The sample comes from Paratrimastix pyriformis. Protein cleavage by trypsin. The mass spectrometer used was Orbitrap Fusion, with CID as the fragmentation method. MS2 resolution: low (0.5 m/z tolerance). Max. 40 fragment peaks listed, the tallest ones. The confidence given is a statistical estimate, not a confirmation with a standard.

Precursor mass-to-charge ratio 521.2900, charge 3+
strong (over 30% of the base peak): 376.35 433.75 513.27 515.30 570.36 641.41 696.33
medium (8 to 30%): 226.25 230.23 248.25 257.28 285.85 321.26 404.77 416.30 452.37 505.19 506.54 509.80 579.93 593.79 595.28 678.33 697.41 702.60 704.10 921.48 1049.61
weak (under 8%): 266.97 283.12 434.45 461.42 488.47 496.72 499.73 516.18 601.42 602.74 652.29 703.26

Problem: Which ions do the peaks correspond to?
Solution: 257.28: y2 2+ or y5 3+ | 285.85: y3 2+ | 321.26: y4 2+ | 376.35: y1 | 433.75: y6 2+ | 452.37: b6-H2O 2+ | 461.42: b6 2+ | 496.72: b7 2+ | 513.27: y2 | 515.30: prec-H2O 3+ | 570.36: y3 | 593.79: b9 2+ | 595.28: b3 | 601.42: y9 2+ | 641.41: y4 | 678.33: b4-H2O | 696.33: b4 | 697.41: b4 13C | 921.48: b6 | 1049.61: b8

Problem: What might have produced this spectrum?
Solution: (tmt)-MAYTPQAGHK(tmt) (0.99)

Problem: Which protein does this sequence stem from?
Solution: Vesicle-fusing ATPase (PAPYR_9961, A0ABQ8U9R8), residues 337 to 346.

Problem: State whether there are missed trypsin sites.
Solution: Missed cleavages: none.

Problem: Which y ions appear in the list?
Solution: y1, y2, y3, y4, y6 and y9.